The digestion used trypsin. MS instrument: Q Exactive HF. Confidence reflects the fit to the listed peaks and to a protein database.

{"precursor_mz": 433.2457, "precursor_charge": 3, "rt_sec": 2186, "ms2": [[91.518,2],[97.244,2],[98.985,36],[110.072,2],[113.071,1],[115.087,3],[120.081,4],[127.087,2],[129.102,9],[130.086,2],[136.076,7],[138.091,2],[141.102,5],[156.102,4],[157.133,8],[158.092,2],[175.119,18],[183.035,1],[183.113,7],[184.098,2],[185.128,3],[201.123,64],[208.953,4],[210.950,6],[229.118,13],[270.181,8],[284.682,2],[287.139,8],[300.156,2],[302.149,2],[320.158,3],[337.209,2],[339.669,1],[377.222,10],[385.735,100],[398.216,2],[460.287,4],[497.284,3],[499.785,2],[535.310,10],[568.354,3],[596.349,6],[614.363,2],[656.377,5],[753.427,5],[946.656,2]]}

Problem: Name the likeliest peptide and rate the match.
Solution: DLALDPGRSVVR (99%)

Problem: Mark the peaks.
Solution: 385.735 = y7++; 201.123 = a2; 175.119 = y1; 229.118 = b2; 535.310 = y10++; 377.222 = y7-NH3++; 157.133 = internal LA-CO; 596.349 = internal PGRSVV; 656.377 = y6-NH3; 460.287 = y4; 185.128 = internal LA; 497.284 = internal PGRSV; 158.092 = y1-NH3; 337.209 = y6++; 300.156 = b3; 398.216 = internal PGRS

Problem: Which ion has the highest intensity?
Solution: Peak m/z 385.735 -> y7++: the last 7 residues (PGRSVVR), charge 2+.

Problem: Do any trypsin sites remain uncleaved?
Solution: Yes, 1: after R8.

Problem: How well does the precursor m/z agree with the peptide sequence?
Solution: Calculated m/z 433.2456 implies an error of +0.2 ppm.

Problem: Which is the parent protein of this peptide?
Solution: Integrin subunit alpha D (Itgam, A0A0G2K4L8, Rattus norvegicus), residues 678 to 689; it is shared, with other genes numbering 1.